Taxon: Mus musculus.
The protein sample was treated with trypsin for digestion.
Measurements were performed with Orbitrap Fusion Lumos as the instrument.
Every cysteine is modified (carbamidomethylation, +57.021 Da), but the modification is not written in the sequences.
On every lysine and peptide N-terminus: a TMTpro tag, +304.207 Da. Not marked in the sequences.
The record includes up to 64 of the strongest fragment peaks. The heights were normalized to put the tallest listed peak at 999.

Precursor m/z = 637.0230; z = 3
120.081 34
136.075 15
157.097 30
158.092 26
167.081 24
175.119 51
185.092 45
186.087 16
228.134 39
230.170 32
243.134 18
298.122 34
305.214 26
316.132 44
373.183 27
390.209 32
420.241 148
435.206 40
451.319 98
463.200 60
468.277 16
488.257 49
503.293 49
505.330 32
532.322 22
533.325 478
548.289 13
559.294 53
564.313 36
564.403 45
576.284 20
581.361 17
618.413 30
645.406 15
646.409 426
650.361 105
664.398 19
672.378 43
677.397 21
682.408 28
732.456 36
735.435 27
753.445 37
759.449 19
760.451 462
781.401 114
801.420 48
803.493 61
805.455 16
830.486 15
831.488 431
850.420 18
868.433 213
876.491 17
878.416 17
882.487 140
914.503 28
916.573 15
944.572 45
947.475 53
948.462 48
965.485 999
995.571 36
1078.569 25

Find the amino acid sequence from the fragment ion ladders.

The precursor appears at m/z 637.0230 with charge 3+; its neutral mass is 1908.047 Da.

From the C-terminus, the y series, with water plus one proton (19.018) as its origin:
y1 175.119: +156.101 = R
y3 390.209: +215.090 = a gap that may be N + T, or Q + S (this step gives no order)
y4 503.293: +113.084 = L/I
y5 650.361: +147.068 = F
y6 781.401: +131.040 = M
y7 868.433: +87.032 = S
y8 965.485: +97.052 = P
y9 1078.569: +113.084 = L/I
Last y -> MH+ (whole peptide): 830.49 = an open gap

From the N-terminus, the b series, with one proton (1.007) as its origin:
b1 420.241: +419.234 = D with the terminal +304.21
b2 533.325: +113.084 = L/I
b3 646.409: +113.084 = L/I
b4 760.451: +114.042 = N
b5 831.488: +71.037 = A
b6 944.572: +113.084 = L/I

Result: DLLNALPSMFL<gap 215.090>R, incomplete where a mass is shown. I and L are not distinguished.

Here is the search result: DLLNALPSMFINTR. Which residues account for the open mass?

215.090 Da is NT, whose residues add up to 215.091.
Whole peptide: calculated 1908.046 Da, measured 1908.047.

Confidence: 0.99
Assignments: 120.081: imm. F, 157.097: internal PS-CO, 158.092: y1-NH3, 167.081: internal PS-H2O, 175.119: y1, 185.092: internal PS, 186.087: internal NA, 228.134: internal LN, 298.122: internal PSM-H2O, 305.214: intact tag, 316.132: internal PSM, 373.183: y3-NH3, 390.209: y3, 420.241: b1, 463.200: internal PSMF, 503.293: y4, 505.330: a2, 533.325: b2, 576.284: internal PSMFI, 618.413: a3, 646.409: b3, 650.361: y5, 732.456: a4, 760.451: b4, 781.401: y6, 803.493: a5, 831.488: b5, 850.420: y7-H2O, 868.433: y7, 916.573: a6, 944.572: b6, 947.475: y8-H2O, 948.462: y8-NH3, 965.485: y8, 1078.569: y9